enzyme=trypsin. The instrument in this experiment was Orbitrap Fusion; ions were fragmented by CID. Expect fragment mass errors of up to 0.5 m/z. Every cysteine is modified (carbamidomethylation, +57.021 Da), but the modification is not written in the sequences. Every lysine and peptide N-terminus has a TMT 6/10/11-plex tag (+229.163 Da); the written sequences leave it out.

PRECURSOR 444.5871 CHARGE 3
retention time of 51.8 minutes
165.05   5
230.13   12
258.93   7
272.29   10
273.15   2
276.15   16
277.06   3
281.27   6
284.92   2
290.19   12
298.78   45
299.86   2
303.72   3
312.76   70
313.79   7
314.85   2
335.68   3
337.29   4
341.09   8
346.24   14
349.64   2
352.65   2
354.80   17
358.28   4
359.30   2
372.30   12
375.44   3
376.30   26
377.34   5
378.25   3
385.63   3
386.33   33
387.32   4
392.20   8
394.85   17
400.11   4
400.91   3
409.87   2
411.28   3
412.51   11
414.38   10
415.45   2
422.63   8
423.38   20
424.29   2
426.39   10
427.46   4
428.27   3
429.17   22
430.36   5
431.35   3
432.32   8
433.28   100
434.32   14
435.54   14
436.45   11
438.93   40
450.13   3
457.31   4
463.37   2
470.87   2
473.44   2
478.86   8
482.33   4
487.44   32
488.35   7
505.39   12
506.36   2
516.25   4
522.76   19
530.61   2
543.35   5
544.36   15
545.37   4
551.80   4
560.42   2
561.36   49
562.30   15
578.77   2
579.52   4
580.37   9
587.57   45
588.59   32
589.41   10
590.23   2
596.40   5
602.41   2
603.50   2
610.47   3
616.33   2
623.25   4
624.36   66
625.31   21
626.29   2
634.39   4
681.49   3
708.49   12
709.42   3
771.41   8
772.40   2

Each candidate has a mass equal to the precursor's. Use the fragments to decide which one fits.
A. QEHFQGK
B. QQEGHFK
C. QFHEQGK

Which one? A, QEHFQGK. Matched b and y ions: 15 for A, 6 for B and 12 for C.

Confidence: high
Explained peaks: b3²⁺ (312.76); y4²⁺ (354.80); y1 (376.30); y1 M+1 (377.34); b4²⁺ (386.33); y5²⁺ (423.38); y2 (433.28); y2 M+1 (434.32); precursor-H2O³⁺ (438.93); b6²⁺ or y6-H2O²⁺ (478.86); b2 or y6²⁺ (487.44); y3-NH3 (544.36); y3-NH3 M+1 (545.37); y3 (561.36); y3 M+1 (562.30); a3 (596.40); b3 (624.36); b3 M+1 (625.31); y4 (708.49); y4 M+1 (709.42); b4 (771.41); b4 M+1 (772.40)